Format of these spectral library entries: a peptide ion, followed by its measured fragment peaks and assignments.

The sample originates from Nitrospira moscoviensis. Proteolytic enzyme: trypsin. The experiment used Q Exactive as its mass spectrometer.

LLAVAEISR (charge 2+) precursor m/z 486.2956
68.0499,1%;
70.0656,8%;
72.0812,9% "immonium V";
72.1086,1%;
72.1128,5%;
74.0604,2%;
84.0445,2% "immonium E-H2O";
84.0811,4%;
86.0966,100% "immonium L/I";
100.1120,3%;
101.0710,2%;
102.0549,1% "immonium E";
104.0530,1%;
110.0710,4%;
112.0868,2% "immonium R-NH3";
120.0802,3%;
129.1021,4%;
130.0649,3%;
130.0860,2%;
132.0799,1%;
136.0750,1%;
143.1172,11% "int AV-CO";
144.0805,1%;
147.1123,4%;
157.1326,2% "int LA-CO";
158.0924,2% "y1-NH3";
159.0906,3%;
170.0590,3%;
171.1119,8% "int AV";
175.1181,8% "y1";
183.1486,2%;
185.1278,4% "int LA";
199.1796,52% "a2";
201.0860,3% "int AE";
227.1741,31% "b2";
241.1320,1%;
242.1487,6% "int AVA";
245.1232,3% "y2-NH3";
262.1472,2% "y2";
272.1704,5%;
298.1778,1%;
298.2104,10% "b3";
299.1690,1%;
300.1539,1% "int VAE";
358.2057,2% "y3-NH3";
361.2053,2%;
369.2830,1%;
371.1905,4% "int AVAE";
375.2345,7% "y3";
460.2735,1%;
504.2752,6% "y4";
558.2867,1% "y5-NH3";
575.2217,1%;
575.3123,25% "y5";
674.3796,14% "y6";
745.4168,42% "y7";
747.4099,2%;
858.5042,5% "y8";
859.4926,1%
Confidence in the match: 0.99

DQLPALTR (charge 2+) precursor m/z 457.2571
70.0656,98% "immonium P";
72.0812,60%;
72.4687,21%;
74.0605,19% "immonium T";
75.2574,4%;
84.0447,22% "immonium Q-NH3";
84.0812,31%;
86.0967,100% "immonium L/I";
87.0557,7%;
88.0397,15% "a1";
92.9090,6%;
101.0711,13% "immonium Q";
102.0553,14%;
106.4013,3%;
110.0712,12%;
112.0866,20% "immonium R-NH3";
115.0496,4%;
115.0865,15%;
116.0704,6%;
120.0807,21%;
129.0519,5%;
129.0656,8%;
129.1019,36%;
130.0499,5%;
130.0858,8%;
132.0815,4%;
133.0602,64%;
136.0753,45%;
141.0651,5%;
141.1021,6%;
143.1177,11%;
147.1124,13%;
157.1082,5% "y1-H2O";
157.1335,11%;
158.0916,17% "y1-NH3";
159.0755,6%;
167.0811,5%;
169.0610,4%;
169.0965,12%;
171.0760,4%;
171.1124,5%;
173.1279,25%;
175.1183,81% "y1";
183.1247,6%;
185.0915,16%;
185.1641,8%;
187.1430,8%;
197.1270,5%;
200.1369,4%;
201.1229,15%;
207.1118,5%;
209.0531,5%;
212.1021,7%;
213.0860,10%;
214.6394,7%;
215.1393,8%;
216.0968,7% "a2";
226.0812,12% "b2-H2O";
227.0652,20% "b2-NH3";
229.1290,4%;
244.0917,92% "b2";
244.1638,8%;
255.1438,26%;
260.1957,4%;
270.1074,4%;
271.1752,7%;
272.1698,14%;
276.1665,12% "y2";
279.1733,13% "y5²⁺";
282.1786,6% "int LPA";
294.1429,4%;
301.0198,4%;
312.1552,6%;
335.1346,4%;
357.1776,4% "b3";
375.2344,10%;
384.7350,9%;
389.2477,4% "y3";
401.2849,7%;
404.6624,10%;
409.2159,4%;
414.2434,41%;
426.2411,7%;
434.6794,11%;
435.2487,15%;
438.2436,16%;
439.2360,5%;
460.2851,7% "y4";
486.2996,6%;
491.7868,11%;
540.3162,6% "y5-NH3";
557.3378,85% "y5";
598.1926,4%;
598.3236,5%;
615.3700,6%;
670.4266,18% "y6";
699.4080,6%;
700.4077,7%;
714.4035,8%;
836.1907,5%
Confidence in the match: 0.99

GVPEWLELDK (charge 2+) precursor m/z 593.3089
84.0444,6% "immonium E-H2O";
84.0809,16% "immonium K-NH3";
86.0965,44% "immonium L/I";
87.0553,2%;
88.0394,6% "immonium D";
89.0599,2%;
91.0574,6%;
101.0707,2%;
101.1072,1% "immonium K";
102.0549,8% "immonium E";
104.0523,3%;
115.0861,1%;
120.0803,11%;
129.1016,100% "a2";
130.0645,10%;
130.0856,18% "y1-NH3";
133.0853,3%;
136.0749,2%;
141.1015,2%;
147.1119,30% "y1";
155.1170,3%;
157.0963,16% "b2";
159.0906,12% "immonium W";
167.0543,2%;
167.0913,2%;
169.1326,12%;
170.0592,2%;
183.1118,3%;
186.0864,2%;
187.1066,5%;
199.1065,59% "int PE-CO";
200.1381,16%;
203.1200,2%;
215.1014,5%;
215.1380,3% "int LE-CO";
217.1354,7%;
218.1486,2%;
226.1172,4%;
227.1010,61% "int PE";
228.1318,7%;
229.1165,2% "int LD";
239.0930,6%;
243.1323,11% "int LE";
244.1274,6% "y2-H2O";
260.1947,2%;
262.1381,20% "y2";
268.9770,1%;
272.1740,8%;
283.1024,2%;
283.1399,1%;
285.0077,10%;
289.1860,2%;
298.1169,1% "int EW-H2O";
299.0607,5%;
300.1687,7% "y5-H2O²⁺";
303.0180,2%;
316.1279,3% "int EW";
328.1846,2%;
340.1470,1% "int ELD-H2O";
343.1591,4%;
355.0675,16%;
357.2132,2% "y3-H2O";
358.1579,2% "int ELD";
375.2222,20% "y3";
403.2261,5%;
407.2633,2%;
411.2037,4%;
412.1871,2%;
413.1797,19% "int PEW";
418.9913,2%;
429.2111,14% "int EWL";
442.2262,2%;
471.2424,3% "int LELD";
486.2530,6% "y4-H2O";
498.2705,4%;
504.2631,17% "y4";
506.2610,4% "y8-H2O²⁺";
515.2630,27% "y8²⁺";
516.2570,2%;
516.3123,3%;
526.2607,6% "int PEWL";
540.2407,2%;
542.2907,2% "int WLEL";
558.2562,3% "int EWLE";
617.3468,19% "y5";
627.3062,2%;
640.2934,1%;
655.3047,9% "int PEWLE";
656.2996,2%;
657.3232,4%;
663.3764,3%;
740.3875,2%;
768.3806,2%;
803.4241,45% "y6";
883.4113,2%;
914.4519,4% "y7-H2O";
932.2824,1%;
932.4671,26% "y7";
934.4606,2%;
1029.5190,10% "y8"
Confidence in the match: 0.99

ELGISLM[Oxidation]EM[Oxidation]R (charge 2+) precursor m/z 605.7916
84.0446,6% "immonium E-H2O";
84.0810,6%;
86.0966,100% "immonium L/I";
96.9461,3%;
101.0709,5%;
102.0551,5% "a1";
110.0710,17%;
117.5898,3%;
120.0804,33%;
129.0650,4%;
129.1016,20%;
130.0651,4%;
136.0759,3%;
143.1172,26%;
147.1120,4%;
156.0765,10%;
157.1333,4%;
159.0908,4%;
171.1127,3%;
173.1283,6%;
175.1181,16% "y1";
183.1473,4%;
185.1281,5%;
194.9990,3%;
197.1265,14%;
200.1369,3%;
201.1225,4%;
215.1378,41% "a2";
216.0945,3%;
217.1339,3%;
225.1219,17% "b2-H2O";
228.1334,5%;
243.1322,6% "b2";
244.1639,7%;
249.1224,6%;
254.1491,8%;
256.1635,8%;
282.1436,6% "b3-H2O";
300.1535,10% "b3";
301.0188,3%;
322.1543,5% "y2";
367.2314,7%;
385.2419,4%;
442.6609,3%;
451.1913,4% "y3";
452.2090,3%;
468.2485,4%;
534.2319,8% "y4-CH4SO";
583.3122,9%;
598.2266,7% "y4";
601.3029,3%;
647.3119,7% "y5-CH4SO";
670.3456,21%;
711.3051,3% "y5";
734.3448,30% "y6-CH4SO";
756.3863,5%;
772.4178,10%;
773.4338,6%;
798.3411,14% "y6";
840.4401,10%;
884.4387,9%;
890.2374,3%;
904.4426,12% "y8-CH4SO";
955.4734,7%;
968.4423,4% "y8";
969.4529,8%;
1208.4241,3%
Confidence in the match: 0.99